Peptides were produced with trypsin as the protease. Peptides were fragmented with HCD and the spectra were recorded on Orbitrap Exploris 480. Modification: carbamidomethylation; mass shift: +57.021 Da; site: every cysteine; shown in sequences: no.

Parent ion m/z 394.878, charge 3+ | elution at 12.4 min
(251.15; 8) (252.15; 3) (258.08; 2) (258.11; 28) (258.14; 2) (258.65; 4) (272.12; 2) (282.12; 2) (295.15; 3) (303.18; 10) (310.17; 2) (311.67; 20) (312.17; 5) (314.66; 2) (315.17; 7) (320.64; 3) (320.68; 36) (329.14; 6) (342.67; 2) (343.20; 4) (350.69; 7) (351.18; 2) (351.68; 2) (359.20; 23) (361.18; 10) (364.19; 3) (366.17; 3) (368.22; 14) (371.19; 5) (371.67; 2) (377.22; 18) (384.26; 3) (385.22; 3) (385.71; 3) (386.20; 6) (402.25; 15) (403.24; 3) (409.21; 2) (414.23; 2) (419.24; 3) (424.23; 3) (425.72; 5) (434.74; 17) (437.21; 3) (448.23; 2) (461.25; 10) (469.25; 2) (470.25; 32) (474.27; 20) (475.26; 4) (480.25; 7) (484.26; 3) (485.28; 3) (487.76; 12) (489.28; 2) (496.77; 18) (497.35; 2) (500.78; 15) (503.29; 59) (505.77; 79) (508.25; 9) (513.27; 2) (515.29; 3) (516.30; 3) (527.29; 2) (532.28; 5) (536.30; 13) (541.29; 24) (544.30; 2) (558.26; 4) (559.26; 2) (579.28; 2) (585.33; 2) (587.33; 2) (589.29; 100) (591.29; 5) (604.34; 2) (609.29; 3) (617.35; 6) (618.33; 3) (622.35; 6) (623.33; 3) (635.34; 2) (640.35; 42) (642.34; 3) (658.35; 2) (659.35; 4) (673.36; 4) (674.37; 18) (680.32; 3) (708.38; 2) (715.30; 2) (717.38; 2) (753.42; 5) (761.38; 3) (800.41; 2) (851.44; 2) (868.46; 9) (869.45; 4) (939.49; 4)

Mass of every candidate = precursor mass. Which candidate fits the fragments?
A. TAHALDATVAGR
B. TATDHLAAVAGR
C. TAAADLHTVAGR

C.

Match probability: 0.99
Annotation: 303.18 -> y3 | 402.25 -> y4 | 503.29 -> y5 | 252.15 -> y5 2+ | 640.35 -> y6 | 320.68 -> y6 2+ | 377.22 -> y7 2+ | 868.46 -> y8 | 434.74 -> y8 2+ | 939.49 -> y9 | 470.25 -> y9 2+ | 505.77 -> y10 2+ | 541.29 -> y11 2+ | 315.17 -> b4 | 385.22 -> y4-NH3 | 622.35 -> y6-H2O | 311.67 -> y6-H2O 2+ | 368.22 -> y7-H2O 2+ | 851.44 -> y8-NH3 | 461.25 -> y9-H2O 2+ | 496.77 -> y10-H2O 2+ | 251.15 -> int(LH) | 258.11 -> int(AAD) | 329.14 -> int(AAAD)